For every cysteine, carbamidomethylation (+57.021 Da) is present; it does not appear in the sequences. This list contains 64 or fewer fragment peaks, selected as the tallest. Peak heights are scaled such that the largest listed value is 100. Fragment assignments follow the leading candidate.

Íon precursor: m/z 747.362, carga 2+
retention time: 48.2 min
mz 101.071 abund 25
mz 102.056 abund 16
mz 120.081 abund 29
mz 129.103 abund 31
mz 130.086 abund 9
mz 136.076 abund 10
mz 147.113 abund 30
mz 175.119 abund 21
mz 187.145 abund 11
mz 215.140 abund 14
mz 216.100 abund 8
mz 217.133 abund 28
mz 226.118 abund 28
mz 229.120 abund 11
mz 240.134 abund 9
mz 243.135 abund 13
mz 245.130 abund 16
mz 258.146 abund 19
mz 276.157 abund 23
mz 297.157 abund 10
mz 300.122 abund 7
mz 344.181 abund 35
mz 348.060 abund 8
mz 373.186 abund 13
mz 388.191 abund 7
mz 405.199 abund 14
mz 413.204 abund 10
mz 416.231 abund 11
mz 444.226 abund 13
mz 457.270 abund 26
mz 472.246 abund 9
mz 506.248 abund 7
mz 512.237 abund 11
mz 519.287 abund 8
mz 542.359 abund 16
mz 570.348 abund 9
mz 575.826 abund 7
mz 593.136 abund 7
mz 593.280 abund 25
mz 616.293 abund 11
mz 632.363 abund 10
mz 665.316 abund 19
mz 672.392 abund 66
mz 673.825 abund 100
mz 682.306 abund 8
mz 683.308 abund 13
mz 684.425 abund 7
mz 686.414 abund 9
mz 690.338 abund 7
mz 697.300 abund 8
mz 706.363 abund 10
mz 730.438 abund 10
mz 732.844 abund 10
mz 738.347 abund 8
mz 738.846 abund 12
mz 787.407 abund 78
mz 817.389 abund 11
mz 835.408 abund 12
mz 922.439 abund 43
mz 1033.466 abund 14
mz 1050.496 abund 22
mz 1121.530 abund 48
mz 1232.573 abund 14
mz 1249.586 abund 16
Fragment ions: 147.113 is y1; 276.157 is y2; 405.199 is y3; 506.248 is y4; 593.280 is y5; 706.363 is y6; 835.408 is y7; 922.439 is y8; 1050.496 is y9; 1121.530 is y10; 1249.586 is y11; 673.825 is y12++; 245.130 is b2; 373.186 is b3; 444.226 is b4; 129.103 is y1-H2O; 130.086 is y1-NH3; 258.146 is y2-H2O; 817.389 is y7-H2O; 1033.466 is y9-NH3; 1232.573 is y11-NH3; 616.293 is y11-H2O++; 665.316 is y12-NH3++; 217.133 is a2; 416.231 is a4; 738.846 is parent-NH3++; 215.140 is internal EL-CO; 216.100 is internal QS; 226.118 is internal PQ; 243.135 is internal EL; 297.157 is internal PQA; 101.071 is imm Q; 102.056 is imm E; 120.081 is imm F
Proposed peptide: FPQAQSELSTEEK, near certain, 99%
Molecular formula: C64H100N16O25 | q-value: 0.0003 | Measured neutral mass: 1492.709 Da

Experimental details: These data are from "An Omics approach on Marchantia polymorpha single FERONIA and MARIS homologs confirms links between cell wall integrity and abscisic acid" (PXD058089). The origin of the sample is Marchantia polymorpha. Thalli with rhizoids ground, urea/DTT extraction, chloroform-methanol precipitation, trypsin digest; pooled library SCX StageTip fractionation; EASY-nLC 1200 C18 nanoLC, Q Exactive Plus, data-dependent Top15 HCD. Experimental condition: run type: fraction series; material: thallus with rhizoids; pooled conditions: Tak-1, Tak-2, Mpfer-1, Mpmri-1; extract: strong cation exchange fractionation; fraction: SCX fraction 5. Peptides were produced with trypsin as the protease. For these measurements the instrument was Q Exactive Plus and fragmentation was done by HCD.